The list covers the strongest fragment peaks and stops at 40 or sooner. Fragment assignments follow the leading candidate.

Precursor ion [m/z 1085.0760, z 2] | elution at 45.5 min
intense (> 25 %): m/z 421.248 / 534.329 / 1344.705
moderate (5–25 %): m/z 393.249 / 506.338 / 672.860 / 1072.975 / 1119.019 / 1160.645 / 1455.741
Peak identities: 1344.705 [y13]; 672.860 [y13++]; 421.248 [b4]; 534.329 [b5 +I]; 1455.741 [y14-NH3]; 393.249 [a4]; 506.338 [a5]
Peptide: [Gln->pyro-Glu]-QLPVIYQPSPDNSISLISSK
Confidence: 60%
Neutral mass: 2168.137 Da

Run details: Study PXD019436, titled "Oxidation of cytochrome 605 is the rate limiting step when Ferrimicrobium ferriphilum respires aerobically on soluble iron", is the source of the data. Material from Ferrimicrobium acidiphilum DSM 19497 was analysed. Peptides were generated by digestion with trypsin. The fragmentation method was HCD, and the measurements were made on Orbitrap Fusion.